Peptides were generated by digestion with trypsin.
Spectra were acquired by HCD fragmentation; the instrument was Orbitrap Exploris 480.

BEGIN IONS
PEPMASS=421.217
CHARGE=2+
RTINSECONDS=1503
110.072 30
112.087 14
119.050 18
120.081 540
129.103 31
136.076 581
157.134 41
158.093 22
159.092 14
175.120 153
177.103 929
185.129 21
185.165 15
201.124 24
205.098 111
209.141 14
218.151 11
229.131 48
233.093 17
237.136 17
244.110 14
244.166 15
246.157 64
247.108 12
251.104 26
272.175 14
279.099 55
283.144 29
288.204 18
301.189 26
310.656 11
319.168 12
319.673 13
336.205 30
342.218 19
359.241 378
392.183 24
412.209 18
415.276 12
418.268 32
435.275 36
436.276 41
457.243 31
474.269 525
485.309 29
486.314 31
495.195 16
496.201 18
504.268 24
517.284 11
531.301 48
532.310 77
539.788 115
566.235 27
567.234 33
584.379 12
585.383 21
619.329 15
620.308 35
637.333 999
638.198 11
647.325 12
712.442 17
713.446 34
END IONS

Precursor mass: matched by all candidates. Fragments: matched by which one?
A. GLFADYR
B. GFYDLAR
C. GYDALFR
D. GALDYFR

GFYDLAR, listed as B.

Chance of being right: 0.99
Fragment matches: y1 at 175.120, y2 at 246.157, y3 at 359.241, y4 at 474.269, y5 at 637.333, y5++ at 319.168, b2 at 205.098, y1-NH3 at 158.093, y2-NH3 at 229.131, y3-NH3 at 342.218, y4-NH3 at 457.243, y5-NH3 at 620.308, y5-NH3++ at 310.656, a2 at 177.103, precursor-H2O++ at 412.209, int(LA-CO) at 157.134, int(LA) at 185.129, int(YD-CO) at 251.104, int(YD) at 279.099, int(YDL) at 392.183, Imm-R-NH3 at 112.087, Imm-F at 120.081, Imm-Y at 136.076
Probable co-eluting peptide: HVVVIGAVALGPK, charge 3, m/z 420.60; its peaks: b2 at 237.136, y2 at 244.166, y3 at 301.189, b3 at 336.205, b4 at 435.275, y5 at 485.309, y6 at 584.379, y8 at 712.442